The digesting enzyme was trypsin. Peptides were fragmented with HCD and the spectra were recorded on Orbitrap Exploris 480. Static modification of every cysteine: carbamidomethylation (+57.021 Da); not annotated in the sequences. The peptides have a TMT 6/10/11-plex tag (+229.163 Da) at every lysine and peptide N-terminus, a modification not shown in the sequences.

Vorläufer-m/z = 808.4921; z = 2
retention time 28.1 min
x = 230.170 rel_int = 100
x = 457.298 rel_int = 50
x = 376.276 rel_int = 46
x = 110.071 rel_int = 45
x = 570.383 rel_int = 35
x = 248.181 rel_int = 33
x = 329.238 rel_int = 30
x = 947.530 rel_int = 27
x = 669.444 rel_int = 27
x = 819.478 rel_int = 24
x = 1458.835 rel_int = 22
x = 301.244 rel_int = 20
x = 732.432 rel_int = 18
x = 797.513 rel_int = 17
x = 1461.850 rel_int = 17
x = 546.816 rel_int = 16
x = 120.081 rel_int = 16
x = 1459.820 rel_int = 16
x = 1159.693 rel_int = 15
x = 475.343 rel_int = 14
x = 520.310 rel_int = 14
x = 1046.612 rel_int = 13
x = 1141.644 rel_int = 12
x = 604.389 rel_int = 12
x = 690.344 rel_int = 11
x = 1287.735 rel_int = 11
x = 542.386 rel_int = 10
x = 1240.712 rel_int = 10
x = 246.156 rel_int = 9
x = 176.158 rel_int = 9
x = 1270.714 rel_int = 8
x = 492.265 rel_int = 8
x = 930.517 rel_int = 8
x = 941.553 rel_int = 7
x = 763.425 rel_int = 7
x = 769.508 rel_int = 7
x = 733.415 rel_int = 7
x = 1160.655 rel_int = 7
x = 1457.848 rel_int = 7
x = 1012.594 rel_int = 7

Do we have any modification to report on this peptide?
No reportable modification.

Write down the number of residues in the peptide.
A total of 11 residues.

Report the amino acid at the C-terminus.
Lysine, written K.

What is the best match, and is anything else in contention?
VQLVQSGAEVK (99%)

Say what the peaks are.
intact tag	230.170
a1	301.244
b1	329.238
y1	376.276
b2	457.298
y2	475.343
a3	542.386
b3	570.383
y3	604.389
b4	669.444
y5	732.432
b5	797.513
y6	819.478
y7-NH3	930.517
b7	941.553
y7	947.530
b8	1012.594
y8	1046.612
b9	1141.644
y9	1159.693
b10	1240.712
y10-NH3	1270.714
y10	1287.735

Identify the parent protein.
Immunoglobulin heavy variable 5-10-1 (IGHV5-10-1, A0A0J9YXX1), residues 21 to 31; the same sequence is also encoded elsewhere (other genes: 10).